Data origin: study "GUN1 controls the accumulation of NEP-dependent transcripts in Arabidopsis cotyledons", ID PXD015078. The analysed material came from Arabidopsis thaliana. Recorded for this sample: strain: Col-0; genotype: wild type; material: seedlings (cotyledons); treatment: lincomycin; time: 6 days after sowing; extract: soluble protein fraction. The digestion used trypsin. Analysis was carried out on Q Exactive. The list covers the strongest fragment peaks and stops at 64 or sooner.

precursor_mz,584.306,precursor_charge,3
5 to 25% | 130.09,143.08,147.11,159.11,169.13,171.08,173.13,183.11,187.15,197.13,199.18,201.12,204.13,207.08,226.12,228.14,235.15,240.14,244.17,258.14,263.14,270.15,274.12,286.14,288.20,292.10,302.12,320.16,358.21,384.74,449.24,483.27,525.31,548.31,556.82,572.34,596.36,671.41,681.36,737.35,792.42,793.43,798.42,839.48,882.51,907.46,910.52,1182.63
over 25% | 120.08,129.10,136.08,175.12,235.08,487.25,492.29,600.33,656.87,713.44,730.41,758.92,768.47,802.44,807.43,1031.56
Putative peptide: M[Oxidation]SGFLSENRPVQTLR [firm]
Modified residues: oxidation on M1
Intensity explained: 48%
Backbone bonds with an ion: 10 of 14
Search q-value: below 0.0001
Measured neutral mass: 1749.896 Da
Order not fixed by the main ion series: N8-R9, P10-T13
Assignments: 120.08: immonium F; 169.13: internal PV-CO; 171.08: b2-CH4SO; 173.13: internal LS-CO; 175.12: y1; 183.11: internal LS-H2O; 197.13: internal PV; 201.12: internal LS; 207.08: a2; 228.14: internal VQ; 235.08: b2; 288.20: y2; 292.10: b3; 492.29: y8²⁺; 548.31: y9-NH3²⁺; 556.82: y9²⁺; 600.33: y10²⁺; 656.87: y11²⁺; 713.44: y6; 730.41: y12²⁺; 758.92: y13²⁺; 793.43: y14-H2O²⁺; 802.44: y14²⁺; 1182.63: y10-NH3